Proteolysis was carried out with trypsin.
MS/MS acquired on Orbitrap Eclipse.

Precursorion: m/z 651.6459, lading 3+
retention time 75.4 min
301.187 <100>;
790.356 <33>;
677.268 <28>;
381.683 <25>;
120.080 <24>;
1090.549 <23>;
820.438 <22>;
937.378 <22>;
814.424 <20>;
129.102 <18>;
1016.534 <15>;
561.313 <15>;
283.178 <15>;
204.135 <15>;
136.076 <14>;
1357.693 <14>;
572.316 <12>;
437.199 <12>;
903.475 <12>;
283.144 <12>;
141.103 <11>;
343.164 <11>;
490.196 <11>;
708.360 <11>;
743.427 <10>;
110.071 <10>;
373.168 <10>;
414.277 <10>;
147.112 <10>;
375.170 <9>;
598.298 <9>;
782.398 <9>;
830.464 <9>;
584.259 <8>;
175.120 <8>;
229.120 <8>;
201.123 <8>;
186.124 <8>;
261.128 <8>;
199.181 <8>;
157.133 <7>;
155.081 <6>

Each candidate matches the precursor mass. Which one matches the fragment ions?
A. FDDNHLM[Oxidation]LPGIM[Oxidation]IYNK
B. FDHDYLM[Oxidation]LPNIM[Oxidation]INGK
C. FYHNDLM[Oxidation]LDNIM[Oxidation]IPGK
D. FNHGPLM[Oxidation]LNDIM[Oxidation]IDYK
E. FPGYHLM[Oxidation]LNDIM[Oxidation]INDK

It is C, FYHNDLM[Oxidation]LDNIM[Oxidation]IPGK. Ion matches (b and y): 1 for A, 2 for B, 10 for C, 2 for D and 1 for E.

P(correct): 0.99
Identified fragments: immonium H = 110.071; immonium F = 120.080; y1-H2O = 129.102; immonium Y = 136.076; y1 = 147.112; internal PG = 155.081; y2-H2O = 186.124; internal DL-CO = 201.123; y2 = 204.135; internal DL = 229.120; internal LM[Oxidation] = 261.128; a2 = 283.144; y3-H2O = 283.178; y3 = 301.187; internal NDL = 343.164; internal NIM[Oxidation] = 375.170; y4 = 414.277; internal NDLM[Oxidation] = 490.196; y5 = 561.313; b5 = 677.268; b6 = 790.356; y8 = 903.475; b7 = 937.378; y9 = 1016.534